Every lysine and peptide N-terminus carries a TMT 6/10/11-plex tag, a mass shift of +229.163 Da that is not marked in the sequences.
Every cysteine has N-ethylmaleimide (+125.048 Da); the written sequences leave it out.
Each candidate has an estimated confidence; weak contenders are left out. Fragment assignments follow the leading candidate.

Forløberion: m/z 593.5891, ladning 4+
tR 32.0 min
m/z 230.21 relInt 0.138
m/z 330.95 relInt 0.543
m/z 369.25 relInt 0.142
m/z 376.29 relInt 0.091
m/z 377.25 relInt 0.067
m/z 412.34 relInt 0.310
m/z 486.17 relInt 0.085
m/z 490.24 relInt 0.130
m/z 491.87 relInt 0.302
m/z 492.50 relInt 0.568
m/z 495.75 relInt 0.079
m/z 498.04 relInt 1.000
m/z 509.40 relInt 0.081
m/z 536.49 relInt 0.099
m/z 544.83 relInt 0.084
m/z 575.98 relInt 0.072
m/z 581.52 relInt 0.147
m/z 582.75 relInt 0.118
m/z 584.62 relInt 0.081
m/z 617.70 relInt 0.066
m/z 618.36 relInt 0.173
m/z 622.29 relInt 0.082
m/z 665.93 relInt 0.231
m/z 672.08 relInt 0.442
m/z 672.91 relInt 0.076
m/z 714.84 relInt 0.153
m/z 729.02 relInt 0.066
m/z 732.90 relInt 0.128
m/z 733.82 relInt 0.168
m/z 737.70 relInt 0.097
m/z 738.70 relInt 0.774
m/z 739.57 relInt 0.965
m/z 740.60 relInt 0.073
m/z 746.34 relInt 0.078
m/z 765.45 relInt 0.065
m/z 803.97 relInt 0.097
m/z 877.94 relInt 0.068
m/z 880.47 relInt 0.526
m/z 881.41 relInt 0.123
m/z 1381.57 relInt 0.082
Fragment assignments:
y1: 376.29
y6++: 617.70
y6+++: 412.34
y8++: 746.34
y8+++: 498.04
y9++: 803.97
y9+++: 536.49
y10++: 877.94
y12+++: 665.93
b2: 490.24
b3: 618.36
b4: 765.45
b5: 880.47
b9: 1381.57
b10-H2O++: 732.90
b5 isotope: 881.41
Assignment: FIQFDQEEDTKRK
Posterior probability: 0.99
Molecular formula: C98[13C]12H174N23[15N]3O31
Calculated monoisotopic mass: 2370.3152 Da
Mass error: +5.1 ppm
Cleavages seen: 8 of 12
Protein match: Ufm1-specific protease 2 (Ufsp2, Q99K23)
Measured neutral mass: 2370.327 Da

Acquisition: Derived from Mus musculus. The peptides come from proteins digested with trypsin. Spectra from LTQ Orbitrap Velos, fragmentation method CID. Fragment masses are of low resolution, good to about 0.5 m/z.